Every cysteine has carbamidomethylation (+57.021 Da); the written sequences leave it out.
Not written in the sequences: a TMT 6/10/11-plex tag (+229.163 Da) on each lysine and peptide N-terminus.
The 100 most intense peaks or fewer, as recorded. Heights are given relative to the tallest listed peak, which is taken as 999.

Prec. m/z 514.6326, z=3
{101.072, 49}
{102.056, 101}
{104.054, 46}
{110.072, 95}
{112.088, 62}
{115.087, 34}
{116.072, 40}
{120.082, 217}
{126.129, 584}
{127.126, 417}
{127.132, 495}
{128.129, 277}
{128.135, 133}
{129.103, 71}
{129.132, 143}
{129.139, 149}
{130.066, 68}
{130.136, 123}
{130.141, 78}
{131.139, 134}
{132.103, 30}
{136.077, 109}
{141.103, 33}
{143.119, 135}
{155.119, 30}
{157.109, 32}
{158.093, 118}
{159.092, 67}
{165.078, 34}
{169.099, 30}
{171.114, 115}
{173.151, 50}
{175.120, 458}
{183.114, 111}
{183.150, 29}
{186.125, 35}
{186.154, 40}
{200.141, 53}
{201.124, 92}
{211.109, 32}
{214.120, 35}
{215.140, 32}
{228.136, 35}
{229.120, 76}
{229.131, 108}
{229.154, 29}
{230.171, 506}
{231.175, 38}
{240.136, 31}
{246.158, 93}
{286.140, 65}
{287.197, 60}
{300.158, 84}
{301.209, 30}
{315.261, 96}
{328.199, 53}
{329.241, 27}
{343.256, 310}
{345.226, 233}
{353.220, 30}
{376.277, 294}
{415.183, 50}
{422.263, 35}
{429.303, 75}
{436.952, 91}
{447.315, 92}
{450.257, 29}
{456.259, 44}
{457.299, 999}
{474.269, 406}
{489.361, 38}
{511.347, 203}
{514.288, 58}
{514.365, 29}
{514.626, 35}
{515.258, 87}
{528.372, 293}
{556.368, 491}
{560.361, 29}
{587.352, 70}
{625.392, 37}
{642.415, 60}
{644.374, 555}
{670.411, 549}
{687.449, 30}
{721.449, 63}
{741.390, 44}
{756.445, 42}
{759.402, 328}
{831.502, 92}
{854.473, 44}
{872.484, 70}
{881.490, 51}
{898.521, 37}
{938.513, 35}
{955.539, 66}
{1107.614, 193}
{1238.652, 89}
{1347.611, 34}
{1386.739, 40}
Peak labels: 175.12 y1, 246.16 y2, 345.23 y3, 474.27 y4, 587.35 y5, 644.37 y6, 759.40 y7, 872.48 y8, 343.26 b1, 457.30 b2, 556.37 b3, 670.41 b4, 898.52 b6, 955.54 b7, 157.11 y1-H2O, 158.09 y1-NH3, 229.13 y2-NH3, 328.20 y3-NH3, 456.26 y4-H2O, 741.39 y7-H2O, 854.47 y8-H2O, 881.49 b6-NH3, 938.51 b7-NH3, 315.26 a1, 429.30 a2, 528.37 a3, 642.42 a4, 143.12 internal GL-CO, 171.11 internal GL, 186.13 internal NV-CO, 200.14 internal NL-CO, 201.12 internal LD-CO, 214.12 internal NV, 228.14 internal NL, 229.12 internal LD, 286.14 internal LDG, 300.16 internal GLE, 415.18 internal DGLE, 102.06 E immonium, 112.09 R-NH3 immonium, 230.17 tag ion, 126.13 reporter ion, 127.13 reporter ion, 127.13 reporter ion, 128.13 reporter ion, 128.14 reporter ion, 129.13 reporter ion, 129.14 reporter ion, 130.14 reporter ion, 130.14 reporter ion, 131.14 reporter ion, 231.18 tag ion isotope
Call: LNVNLDGLEVAR
Confidence in the match: 99%
Modifications: only the fixed ones; Elemental formula: C64[13C]4H117N18[15N]O21; Theoretical neutral mass: 1540.8776 Da; Mass error: -1.1 ppm; Share of listed intensity explained: 76%; Cleavages seen: 11 of 11; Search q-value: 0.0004; Protein's organism: Cupriavidus necator; Precursor neutral mass: 1540.876 Da

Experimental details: The sample originates from Cupriavidus necator H16. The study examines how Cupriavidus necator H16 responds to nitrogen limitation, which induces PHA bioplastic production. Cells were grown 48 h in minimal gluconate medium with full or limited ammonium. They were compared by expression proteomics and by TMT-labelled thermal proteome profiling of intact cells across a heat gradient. Recorded for this sample: strain: H16; material: cells. Protease: trypsin. Acquisition was done on Q Exactive. Peaks come from MaxQuant's processed lists, in which most multiply charged fragments are given as 1+.